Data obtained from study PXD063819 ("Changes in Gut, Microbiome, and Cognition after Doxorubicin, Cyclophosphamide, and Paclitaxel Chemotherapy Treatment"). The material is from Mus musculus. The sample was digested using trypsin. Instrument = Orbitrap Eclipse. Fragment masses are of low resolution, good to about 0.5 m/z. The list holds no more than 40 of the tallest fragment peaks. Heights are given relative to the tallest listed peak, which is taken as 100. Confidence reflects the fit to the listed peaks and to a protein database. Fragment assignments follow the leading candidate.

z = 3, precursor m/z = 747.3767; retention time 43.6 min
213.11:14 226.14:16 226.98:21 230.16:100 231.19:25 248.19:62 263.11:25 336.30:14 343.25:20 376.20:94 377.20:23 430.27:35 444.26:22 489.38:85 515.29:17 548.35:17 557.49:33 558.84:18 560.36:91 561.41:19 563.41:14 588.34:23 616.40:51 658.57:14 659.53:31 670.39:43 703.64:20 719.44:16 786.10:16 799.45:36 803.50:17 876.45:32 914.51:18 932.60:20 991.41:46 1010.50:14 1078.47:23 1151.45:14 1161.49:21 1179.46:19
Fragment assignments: 376.20 -> y1, 560.36 -> y3, 489.38 -> y2, 616.40 -> b3, 991.41 -> b6, 430.27 -> b2, 876.45 -> b5 or b14++, 659.53 -> y4, 588.34 -> a3, 1078.47 -> b7, 377.20 -> y1 isotope, 1161.49 -> b8-H2O, 932.60 -> y7, 561.41 -> y3 isotope, 1179.46 -> b8, 914.51 -> y7-H2O, 803.50 -> y6, 719.44 -> b10++
Best hit: [TMT6plex]-AEWMEDSTEEGSVALK[TMT6plex]
Posterior probability: 99%
Also possible: none in contention
PTMs: a TMT 6/10/11-plex tag on the N-terminus and a TMT 6/10/11-plex tag on K16; Bond coverage: 11 of 15; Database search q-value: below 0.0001; Observed mass: 2239.108 Da